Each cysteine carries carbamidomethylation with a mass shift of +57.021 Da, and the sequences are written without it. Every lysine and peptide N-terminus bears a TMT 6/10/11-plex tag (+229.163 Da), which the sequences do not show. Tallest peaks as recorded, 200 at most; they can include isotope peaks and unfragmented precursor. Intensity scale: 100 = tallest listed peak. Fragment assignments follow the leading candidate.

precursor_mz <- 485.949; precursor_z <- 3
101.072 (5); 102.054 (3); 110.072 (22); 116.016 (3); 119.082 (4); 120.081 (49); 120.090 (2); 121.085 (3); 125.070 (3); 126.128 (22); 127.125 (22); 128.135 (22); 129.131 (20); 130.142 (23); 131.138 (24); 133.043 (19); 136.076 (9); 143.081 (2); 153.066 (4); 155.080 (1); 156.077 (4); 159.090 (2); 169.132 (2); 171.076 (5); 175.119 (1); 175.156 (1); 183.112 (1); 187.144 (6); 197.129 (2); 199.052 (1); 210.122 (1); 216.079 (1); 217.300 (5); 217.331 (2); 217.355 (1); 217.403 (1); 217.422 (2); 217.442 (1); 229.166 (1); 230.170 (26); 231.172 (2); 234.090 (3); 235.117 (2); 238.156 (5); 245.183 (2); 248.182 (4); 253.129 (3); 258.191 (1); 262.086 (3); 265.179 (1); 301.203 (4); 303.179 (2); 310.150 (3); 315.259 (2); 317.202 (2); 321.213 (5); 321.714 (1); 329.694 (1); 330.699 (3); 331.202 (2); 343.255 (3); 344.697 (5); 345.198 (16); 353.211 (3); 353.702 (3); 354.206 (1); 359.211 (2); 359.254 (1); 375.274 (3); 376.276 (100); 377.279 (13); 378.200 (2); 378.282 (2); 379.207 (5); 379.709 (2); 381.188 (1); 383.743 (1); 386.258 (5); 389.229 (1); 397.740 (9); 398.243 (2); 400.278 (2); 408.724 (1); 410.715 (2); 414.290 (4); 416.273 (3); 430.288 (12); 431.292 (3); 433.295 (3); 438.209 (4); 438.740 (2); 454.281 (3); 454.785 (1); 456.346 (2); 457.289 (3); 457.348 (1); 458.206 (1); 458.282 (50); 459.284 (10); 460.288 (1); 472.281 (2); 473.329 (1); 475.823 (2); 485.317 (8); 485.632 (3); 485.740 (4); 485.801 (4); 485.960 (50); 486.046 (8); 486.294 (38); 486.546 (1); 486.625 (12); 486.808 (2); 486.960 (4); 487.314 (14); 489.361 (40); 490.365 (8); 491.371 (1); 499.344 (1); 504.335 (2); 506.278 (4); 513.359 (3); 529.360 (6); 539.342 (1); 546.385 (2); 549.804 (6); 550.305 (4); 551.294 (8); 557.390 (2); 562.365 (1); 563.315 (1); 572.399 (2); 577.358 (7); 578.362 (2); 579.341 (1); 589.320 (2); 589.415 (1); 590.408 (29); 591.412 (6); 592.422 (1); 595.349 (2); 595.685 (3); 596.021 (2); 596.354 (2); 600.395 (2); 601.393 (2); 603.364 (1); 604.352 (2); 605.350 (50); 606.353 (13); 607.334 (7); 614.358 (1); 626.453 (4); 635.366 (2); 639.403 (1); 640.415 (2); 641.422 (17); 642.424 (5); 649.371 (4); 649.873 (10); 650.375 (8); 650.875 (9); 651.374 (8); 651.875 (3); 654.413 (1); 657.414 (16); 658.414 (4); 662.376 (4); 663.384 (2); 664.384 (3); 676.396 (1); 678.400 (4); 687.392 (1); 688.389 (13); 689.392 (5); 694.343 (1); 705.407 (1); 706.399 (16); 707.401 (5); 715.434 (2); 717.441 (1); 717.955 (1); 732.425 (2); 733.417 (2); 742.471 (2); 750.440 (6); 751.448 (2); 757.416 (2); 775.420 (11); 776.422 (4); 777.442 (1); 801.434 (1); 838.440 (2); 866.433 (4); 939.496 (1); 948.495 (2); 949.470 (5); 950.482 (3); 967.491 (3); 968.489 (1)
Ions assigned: 120.081 [imm. F] | 121.085 [imm. F isotope] | 126.128 [reporter ion] | 127.125 [reporter ion] | 128.135 [reporter ion] | 129.131 [reporter ion] | 130.142 [reporter ion] | 131.138 [reporter ion] | 133.043 [imm. C(cam)] | 230.170 [tag ion] | 231.172 [tag ion isotope] | 234.090 [TC-CO internal] | 245.183 [y2²⁺] | 262.086 [TC internal] | 317.202 [a1] | 345.198 [b1] | 359.254 [y1-NH3] | 376.276 [y1] | 377.279 [y1 isotope] | 378.282 [y1 2nd isotope] | 430.288 [a2] | 431.292 [a2 isotope] | 458.282 [b2] | 459.284 [b2 isotope] | 460.288 [b2 2nd isotope] | 489.361 [y2] | 490.365 [y2 isotope] | 491.371 [y2 2nd isotope] | 572.399 [y3-H2O] | 577.358 [a3] | 578.362 [a3 isotope] | 590.408 [y3] | 591.412 [y3 isotope] | 605.350 [b3] | 606.353 [b3 isotope] | 678.400 [a4] | 688.389 [b4-H2O] | 689.392 [b4-H2O isotope] | 706.399 [b4] | 707.401 [b4 isotope] | 732.425 [y4-H2O] | 733.417 [y4-NH3] | 750.440 [y4] | 751.448 [y4 isotope] | 838.440 [a5] | 866.433 [b5] | 949.470 [b6-H2O]
Potential peptides:
* DLFTCTIK, 99%
Modifications: only the fixed ones
Calculated monoisotopic mass: 1454.8209 Da
Bond coverage: 7 of 7
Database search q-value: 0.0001
Order not shown by the fragments: none
Probably co-isolated: AVILIGGPQK [z=3] - 400.278 [b2] | 504.335 [y2] | 513.359 [b3] | 601.393 [y3] | 658.414 [y4] | 715.434 [y5]

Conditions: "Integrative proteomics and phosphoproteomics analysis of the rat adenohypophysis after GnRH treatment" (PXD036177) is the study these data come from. organism=Rattus norvegicus. Sample conditions: material: adenohypophysis; multiplexed conditions: negative control and GnRH (gonadorelin) treated. enzyme=trypsin. Mass spectrometer: Q Exactive HF. Fragmentation method: HCD.